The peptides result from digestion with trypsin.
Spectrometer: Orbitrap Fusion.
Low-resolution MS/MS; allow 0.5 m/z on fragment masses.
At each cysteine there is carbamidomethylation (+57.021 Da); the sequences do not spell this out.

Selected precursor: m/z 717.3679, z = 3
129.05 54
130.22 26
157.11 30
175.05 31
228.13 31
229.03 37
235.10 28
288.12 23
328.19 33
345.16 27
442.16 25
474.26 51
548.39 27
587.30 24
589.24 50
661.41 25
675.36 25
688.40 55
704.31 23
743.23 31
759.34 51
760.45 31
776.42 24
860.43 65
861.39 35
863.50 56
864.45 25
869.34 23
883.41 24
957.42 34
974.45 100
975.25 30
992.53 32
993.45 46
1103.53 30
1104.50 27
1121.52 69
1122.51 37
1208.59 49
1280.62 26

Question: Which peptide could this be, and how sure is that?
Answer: {"NNVKPNDTFQESDIFLLR": 0.99}

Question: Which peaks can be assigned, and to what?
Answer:
175.05  y1
288.12  y2
548.39  y4
661.41  y5
776.42  y6
863.50  y7
992.53  y8
229.03  b2
328.19  b3
883.41  b8
442.16  b8^2
157.11  y1-18
1103.53  y9-17
864.45  y7 13C

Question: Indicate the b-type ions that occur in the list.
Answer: b2, b3 and b8.

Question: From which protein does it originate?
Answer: Glycosyl transferase, group 1 (Tery_1135, Q116S7), residues 41 to 58.